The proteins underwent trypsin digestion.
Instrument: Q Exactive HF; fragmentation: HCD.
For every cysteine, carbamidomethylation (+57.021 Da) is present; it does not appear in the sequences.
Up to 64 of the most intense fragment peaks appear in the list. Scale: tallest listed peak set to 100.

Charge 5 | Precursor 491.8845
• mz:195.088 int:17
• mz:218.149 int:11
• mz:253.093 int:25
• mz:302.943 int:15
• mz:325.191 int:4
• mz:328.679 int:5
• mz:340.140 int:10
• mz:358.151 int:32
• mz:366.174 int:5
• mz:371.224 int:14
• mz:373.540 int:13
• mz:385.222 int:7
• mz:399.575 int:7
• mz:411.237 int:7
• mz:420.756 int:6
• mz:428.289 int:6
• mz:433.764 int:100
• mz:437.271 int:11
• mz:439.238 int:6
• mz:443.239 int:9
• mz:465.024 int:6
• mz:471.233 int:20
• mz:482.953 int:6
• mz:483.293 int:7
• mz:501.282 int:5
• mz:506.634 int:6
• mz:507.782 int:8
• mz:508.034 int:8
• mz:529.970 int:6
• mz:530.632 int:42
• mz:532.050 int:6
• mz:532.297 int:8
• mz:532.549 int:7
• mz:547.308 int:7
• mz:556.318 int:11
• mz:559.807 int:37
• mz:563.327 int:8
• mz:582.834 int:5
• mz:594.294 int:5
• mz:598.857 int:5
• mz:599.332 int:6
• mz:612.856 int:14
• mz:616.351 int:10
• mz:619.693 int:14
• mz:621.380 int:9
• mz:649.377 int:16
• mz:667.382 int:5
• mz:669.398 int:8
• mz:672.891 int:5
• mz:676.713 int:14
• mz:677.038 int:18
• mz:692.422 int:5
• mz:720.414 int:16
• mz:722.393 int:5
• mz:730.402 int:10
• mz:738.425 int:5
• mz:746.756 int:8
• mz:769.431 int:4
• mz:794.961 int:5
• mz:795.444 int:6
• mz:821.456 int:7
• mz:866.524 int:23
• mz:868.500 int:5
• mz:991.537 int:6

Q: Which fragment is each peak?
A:
218.149,y2
428.289,y4
866.524,y9
433.764,y9^2
559.807,y11^2
373.540,y11^3
616.351,y12^2
411.237,y12^3
672.891,y13^2
730.402,y14^2
529.970,y15^3
619.693,y18^3
195.088,b2
358.151,b3
471.233,b4
599.332,b5
328.679,b6^2
769.431,b7
385.222,b7^2
868.500,b8
556.318,b10^2
612.856,b11^2
669.398,b12^2
795.444,b14^2
530.632,b14^3
676.713,b19^3
746.756,b21^3
340.140,b3-H2O
547.308,b10-H2O^2
443.239,a4
253.093,int. HD
366.174,int. IHD
439.238,int. PGRGA

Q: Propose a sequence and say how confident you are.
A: {"HGYIKGIVKDIIHDPGRGAPLAK": "secure"}

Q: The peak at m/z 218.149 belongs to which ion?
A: That's y2 at m/z 218.149, in other words the last 2 residues (AK), charge 1+.

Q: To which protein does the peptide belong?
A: Large ribosomal subunit protein uL2 (RPL8, P62917), residues 38 to 60.

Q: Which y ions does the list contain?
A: y2, y4, y9, y11, y12, y13, y14, y15 and y18.

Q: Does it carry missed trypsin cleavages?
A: No cut occurred after K5, K9 and R17, so the count is 3.